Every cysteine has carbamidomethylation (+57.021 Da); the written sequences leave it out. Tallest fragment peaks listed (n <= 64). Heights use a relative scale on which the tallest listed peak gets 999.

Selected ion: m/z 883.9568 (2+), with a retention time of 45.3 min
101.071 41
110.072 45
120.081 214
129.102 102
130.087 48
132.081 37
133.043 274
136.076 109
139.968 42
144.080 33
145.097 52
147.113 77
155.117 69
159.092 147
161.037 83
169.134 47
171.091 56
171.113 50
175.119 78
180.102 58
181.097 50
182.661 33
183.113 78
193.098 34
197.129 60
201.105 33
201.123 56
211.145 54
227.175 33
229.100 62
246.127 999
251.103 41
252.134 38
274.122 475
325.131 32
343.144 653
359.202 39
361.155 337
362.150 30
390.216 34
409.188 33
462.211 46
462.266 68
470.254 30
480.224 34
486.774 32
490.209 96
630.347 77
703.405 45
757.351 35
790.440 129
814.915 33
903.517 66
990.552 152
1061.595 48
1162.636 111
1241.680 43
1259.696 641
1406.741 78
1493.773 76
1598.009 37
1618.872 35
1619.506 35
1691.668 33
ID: CISFPTASLSLQSSLR
Confidence: 99%
Formula: C76H127N21O25S | Theoretical neutral mass: 1765.9033 Da | Mass error: -2.4 ppm | Share of listed intensity explained: 71% | Bonds covered: 11 of 15 | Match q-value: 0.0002 | Measured neutral mass: 1765.899 Da | Stretches of unproven order: C1-I2, L11-Q12, S13-L15
Ions assigned:
y1+	175.119
y4+	462.266
y6+	703.405
y7+	790.440
y8+	903.517
y9+	990.552
y10+	1061.595
y11+	1162.636
y12+	1259.696
y12++	630.347
y13+	1406.741
y14+	1493.773
b2+	274.122
b3+	361.155
y9-H2O++	486.774
y12-H2O+	1241.680
b3-H2O+	343.144
b4-H2O+	490.209
a1+	133.043
a2+	246.127
int(IS-H2O)	183.113
int(IS)	201.123
imm. Q	101.071
imm. F	120.081

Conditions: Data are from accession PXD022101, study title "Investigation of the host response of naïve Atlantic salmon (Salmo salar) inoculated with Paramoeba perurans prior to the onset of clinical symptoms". Taxon: Salmo salar. Experimental condition: material: blood serum. The digesting enzyme was trypsin. The instrument was Q Exactive, and the fragmentation method was HCD.